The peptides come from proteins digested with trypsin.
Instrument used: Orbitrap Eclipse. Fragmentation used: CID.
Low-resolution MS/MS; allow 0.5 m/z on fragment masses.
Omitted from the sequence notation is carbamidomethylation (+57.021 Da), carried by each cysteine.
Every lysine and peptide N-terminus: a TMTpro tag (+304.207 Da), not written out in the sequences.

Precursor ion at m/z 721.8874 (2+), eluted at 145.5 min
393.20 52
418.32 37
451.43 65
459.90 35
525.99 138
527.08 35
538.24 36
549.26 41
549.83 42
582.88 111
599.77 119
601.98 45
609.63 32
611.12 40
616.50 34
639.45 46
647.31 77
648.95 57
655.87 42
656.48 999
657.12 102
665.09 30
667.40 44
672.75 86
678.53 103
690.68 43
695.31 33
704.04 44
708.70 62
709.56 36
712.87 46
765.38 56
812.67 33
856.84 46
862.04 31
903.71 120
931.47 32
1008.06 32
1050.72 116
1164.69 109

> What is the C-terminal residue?
Leucine or isoleucine, i.e. L/I.

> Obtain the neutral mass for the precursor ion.
(m/z − 1.00728) × 2 = 1441.760 Da.

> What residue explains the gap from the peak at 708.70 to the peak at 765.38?
Here the gap is 56.68, a match for glycine (G) with its residue mass of 57.02.

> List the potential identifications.
IMEGPAFNFL
Probability: 0.99

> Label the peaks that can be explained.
{"y3 +NFL": 393.20, "y6 +PAF": 708.70, "y7 +G": 765.38, "b1 +I": 418.32, "b3 +ME": 678.53, "b6 +GPA": 903.71, "b7 +F": 1050.72, "b8 +N": 1164.69, "y6 iso1": 709.56}

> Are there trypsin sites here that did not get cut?
No, none.

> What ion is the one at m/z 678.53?
m/z: 678.53 | Ion: b3 | Description: the first 3 residues (IME), charge 1+